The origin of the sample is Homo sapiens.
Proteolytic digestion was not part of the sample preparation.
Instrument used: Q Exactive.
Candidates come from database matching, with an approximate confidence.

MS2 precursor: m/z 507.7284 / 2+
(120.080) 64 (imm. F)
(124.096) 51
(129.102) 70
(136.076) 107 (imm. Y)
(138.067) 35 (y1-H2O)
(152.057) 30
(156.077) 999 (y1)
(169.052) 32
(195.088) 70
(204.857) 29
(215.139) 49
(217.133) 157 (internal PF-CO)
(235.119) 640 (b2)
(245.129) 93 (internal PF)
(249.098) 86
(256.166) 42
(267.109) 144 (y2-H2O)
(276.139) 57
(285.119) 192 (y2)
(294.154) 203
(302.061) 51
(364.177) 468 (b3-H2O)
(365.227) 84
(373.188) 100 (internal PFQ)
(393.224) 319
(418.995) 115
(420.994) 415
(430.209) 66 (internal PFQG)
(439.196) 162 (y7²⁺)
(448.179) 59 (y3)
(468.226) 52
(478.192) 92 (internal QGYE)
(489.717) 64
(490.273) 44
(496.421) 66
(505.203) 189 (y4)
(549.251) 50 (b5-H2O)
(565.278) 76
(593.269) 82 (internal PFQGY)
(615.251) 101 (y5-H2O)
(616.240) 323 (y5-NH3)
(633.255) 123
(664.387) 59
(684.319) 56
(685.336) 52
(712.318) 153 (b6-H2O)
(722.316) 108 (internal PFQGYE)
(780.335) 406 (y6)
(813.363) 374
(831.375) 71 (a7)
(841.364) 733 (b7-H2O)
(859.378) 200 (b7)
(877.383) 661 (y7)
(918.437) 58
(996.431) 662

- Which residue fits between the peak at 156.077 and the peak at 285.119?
  Difference 129.042, in line with glutamate (E) (residue mass 129.043).

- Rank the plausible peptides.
    HPFQGYEH	99%

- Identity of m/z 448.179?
  m/z 448.179 = y3; the last 3 residues (YEH), charge 1+.

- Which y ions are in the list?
  y1, y2, y3, y4, y6 and y7.